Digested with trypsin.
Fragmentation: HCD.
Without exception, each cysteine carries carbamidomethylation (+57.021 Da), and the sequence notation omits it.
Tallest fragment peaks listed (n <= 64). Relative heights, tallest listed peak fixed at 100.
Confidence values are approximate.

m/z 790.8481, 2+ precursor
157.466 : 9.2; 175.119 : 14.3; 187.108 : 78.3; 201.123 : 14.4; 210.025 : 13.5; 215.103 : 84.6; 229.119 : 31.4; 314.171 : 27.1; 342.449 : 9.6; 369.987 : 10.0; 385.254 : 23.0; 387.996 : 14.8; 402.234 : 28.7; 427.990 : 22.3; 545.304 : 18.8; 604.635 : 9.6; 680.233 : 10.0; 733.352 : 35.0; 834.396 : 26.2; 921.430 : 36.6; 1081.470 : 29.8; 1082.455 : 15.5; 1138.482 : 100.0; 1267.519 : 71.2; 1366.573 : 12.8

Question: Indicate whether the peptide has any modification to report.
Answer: None.

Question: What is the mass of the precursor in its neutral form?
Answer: (m/z − 1.00728) × 2 = 1579.682 Da.

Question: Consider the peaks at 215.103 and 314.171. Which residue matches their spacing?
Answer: With a residue mass of 99.068, valine (V) matches the gap of 99.068.

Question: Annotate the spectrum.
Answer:
m/z 175.119: y1
m/z 385.254: y3
m/z 733.352: y6
m/z 834.396: y7
m/z 921.430: y8
m/z 1081.470: y9
m/z 1138.482: y10
m/z 1267.519: y11
m/z 1366.573: y12
m/z 215.103: b2
m/z 314.171: b3
m/z 187.108: a2
m/z 201.123: internal VE-CO
m/z 229.119: internal VE

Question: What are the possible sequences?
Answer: DVVEGCSTGMCPLR
ID confidence: 99%

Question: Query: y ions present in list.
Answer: y1, y3, y6, y7, y8, y9, y10, y11 and y12.

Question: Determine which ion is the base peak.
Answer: Ion y10 is the peak at m/z 1138.482: the last 10 residues (GCSTGMCPLR), charge 1+.